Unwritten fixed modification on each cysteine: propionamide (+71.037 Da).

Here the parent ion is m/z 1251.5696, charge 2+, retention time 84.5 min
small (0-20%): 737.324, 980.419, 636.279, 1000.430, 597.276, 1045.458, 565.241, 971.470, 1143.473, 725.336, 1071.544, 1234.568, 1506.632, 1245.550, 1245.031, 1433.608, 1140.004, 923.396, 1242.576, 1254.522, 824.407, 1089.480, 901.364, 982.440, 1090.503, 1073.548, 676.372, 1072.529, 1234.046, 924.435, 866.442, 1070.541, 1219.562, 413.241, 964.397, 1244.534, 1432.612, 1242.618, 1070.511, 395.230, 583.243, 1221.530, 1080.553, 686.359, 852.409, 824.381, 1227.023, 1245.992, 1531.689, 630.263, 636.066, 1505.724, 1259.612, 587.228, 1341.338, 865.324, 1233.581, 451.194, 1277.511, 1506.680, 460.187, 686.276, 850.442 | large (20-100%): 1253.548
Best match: [+26.0157]-LVSSPCCIVTSTYGWTANM[+15.9949]ER
Probability correct: 0.85
Mods: an acetaldehyde adduct on the N-terminus and oxidation on M19
Monoisotopic mass: 2501.1389 Da
Mass error: -5.7 ppm
Explained intensity: 26%
Cleavages seen: 11 of 20
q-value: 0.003
Measured neutral mass: 2501.125 Da
Order not fixed by the main ion series: L1-S4, P5-I8, T10-S11, M19-R21
Matched peaks: 737.324 -> y6 | 980.419 -> y8 | 636.279 -> y5 | 1045.458 -> y17 2+ | 565.241 -> y4 | 971.470 -> b8 | 1143.473 -> y9 | 923.396 -> y7 | 1242.576 -> precursor-H2O 2+ | 1070.541 -> b9 | 413.241 -> b4 | 1244.534 -> y10 | 1432.612 -> y12 | 395.230 -> b4-H2O | 1531.689 -> y13 | 451.194 -> y3

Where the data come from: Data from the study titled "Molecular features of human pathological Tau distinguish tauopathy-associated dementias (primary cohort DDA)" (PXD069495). organism=Homo sapiens. Conditions of this sample: material: cerebral cortex; clinical group: chronic traumatic encephalopathy; extract: sarkosyl-insoluble fraction. Digestion was done with trypsin. MS instrument: timsTOF Pro.